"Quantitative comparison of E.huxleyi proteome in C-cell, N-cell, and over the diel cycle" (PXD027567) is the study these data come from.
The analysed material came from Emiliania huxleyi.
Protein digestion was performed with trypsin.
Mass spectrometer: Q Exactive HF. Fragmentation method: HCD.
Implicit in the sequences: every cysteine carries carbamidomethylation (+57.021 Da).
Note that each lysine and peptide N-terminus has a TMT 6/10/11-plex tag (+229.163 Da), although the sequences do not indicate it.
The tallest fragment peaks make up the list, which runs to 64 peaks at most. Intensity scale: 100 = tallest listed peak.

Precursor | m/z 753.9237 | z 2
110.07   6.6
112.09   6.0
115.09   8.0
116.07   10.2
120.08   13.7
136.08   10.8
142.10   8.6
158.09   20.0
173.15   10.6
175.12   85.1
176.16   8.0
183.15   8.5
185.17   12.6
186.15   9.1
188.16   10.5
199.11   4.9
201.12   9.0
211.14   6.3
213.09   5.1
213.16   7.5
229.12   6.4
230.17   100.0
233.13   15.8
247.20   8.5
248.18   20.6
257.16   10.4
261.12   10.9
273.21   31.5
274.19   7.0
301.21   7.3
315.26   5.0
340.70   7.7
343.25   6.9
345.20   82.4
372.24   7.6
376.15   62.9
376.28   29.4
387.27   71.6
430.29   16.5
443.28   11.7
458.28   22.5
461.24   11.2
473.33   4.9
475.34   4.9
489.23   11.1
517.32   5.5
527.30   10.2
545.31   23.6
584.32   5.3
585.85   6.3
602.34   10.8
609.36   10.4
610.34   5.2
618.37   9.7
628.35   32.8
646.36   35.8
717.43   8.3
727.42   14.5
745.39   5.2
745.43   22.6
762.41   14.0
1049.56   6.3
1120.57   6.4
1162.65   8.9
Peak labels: 175.12 (y(1)); 274.19 (y(2)); 387.27 (y(3)); 762.41 (y(6)); 1049.56 (y(9)); 1162.65 (y(10)); 345.20 (b(1)); 458.28 (b(2)); 545.31 (b(3)); 646.36 (b(4)); 745.43 (b(5)); 1120.57 (b(8)); 158.09 (y(1)-NH3); 257.16 (y(2)-NH3); 745.39 (y(6)-NH3); 527.30 (b(3)-H2O); 628.35 (b(4)-H2O); 727.42 (b(5)-H2O); 430.29 (a(2)); 517.32 (a(3)); 618.37 (a(4)); 717.43 (a(5)); 185.17 (int IV-CO); 201.12 (int LS); 213.16 (int IV); 229.12 (int DI); 233.13 (int PY-CO); 261.12 (int PY); 376.15 (int PYD); 461.24 (int TVPY); 489.23 (int PYDI); 112.09 (immonium R-NH3); 136.08 (immonium Y); 230.17 (intact tag)
Candidates:
1) DLSTVPYDIVR [almost certain, 99%]
Modifications: only the fixed ones; Monoisotopic mass: 1505.8292 Da; Error: +2.4 ppm; Intensity explained: 73%; Bond coverage: 8 of 10; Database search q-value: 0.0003; Protein: Heat shock protein 70 (EHUX00137_LOCUS36847, A0A7S3TFW8); Species: Emiliania huxleyi; Order not shown by the fragments: P6-D8